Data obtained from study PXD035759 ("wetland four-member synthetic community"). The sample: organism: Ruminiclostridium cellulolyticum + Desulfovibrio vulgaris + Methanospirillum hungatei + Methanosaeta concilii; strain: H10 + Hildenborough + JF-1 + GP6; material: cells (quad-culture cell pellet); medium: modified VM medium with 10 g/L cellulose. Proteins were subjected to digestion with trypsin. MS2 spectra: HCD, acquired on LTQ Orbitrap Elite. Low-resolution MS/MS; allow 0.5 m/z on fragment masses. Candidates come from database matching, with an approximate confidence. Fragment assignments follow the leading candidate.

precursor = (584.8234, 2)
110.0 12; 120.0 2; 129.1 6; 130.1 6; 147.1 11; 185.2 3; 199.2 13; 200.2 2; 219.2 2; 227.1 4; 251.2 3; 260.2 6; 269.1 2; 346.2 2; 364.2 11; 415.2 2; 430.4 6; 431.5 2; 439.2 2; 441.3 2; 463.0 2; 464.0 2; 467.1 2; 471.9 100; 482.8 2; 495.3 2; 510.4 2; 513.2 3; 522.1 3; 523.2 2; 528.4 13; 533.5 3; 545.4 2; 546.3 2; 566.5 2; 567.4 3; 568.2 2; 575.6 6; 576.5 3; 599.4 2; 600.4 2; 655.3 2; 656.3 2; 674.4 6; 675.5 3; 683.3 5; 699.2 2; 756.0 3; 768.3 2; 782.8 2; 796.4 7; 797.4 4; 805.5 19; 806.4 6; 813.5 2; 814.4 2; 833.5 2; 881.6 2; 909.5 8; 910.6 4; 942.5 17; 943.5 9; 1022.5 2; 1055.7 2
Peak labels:
y1 147.1
y2 260.2
y4 430.4
y6 674.4
y7 805.5
y8 942.5
y8²⁺ 471.9
y9²⁺ 528.4
b2 227.1
b3 364.2
b4 495.3
b7 796.4
b8 909.5
b9 1022.5
y1-H2O 129.1
y6-H2O 656.3
a2 199.2
a8 881.6
immonium H 110.0
y4 isotope 431.5
y6 isotope 675.5
b7 isotope 797.4
y7 isotope 806.4
b8 isotope 910.6
y8 isotope 943.5
Candidates, best first:
1. IIHMEDGLIK 99%
PTMs: none; Molecular formula: C52H89N13O15S; Mass error: +0.1 ppm; Explained intensity: 74%; Cleavages seen: 8 of 9; Protein match: ABC transporter related (Ccel_0855, B8I8J4); Residues: 214-223; Species: Ruminiclostridium cellulolyticum; Observed mass: 1167.632 Da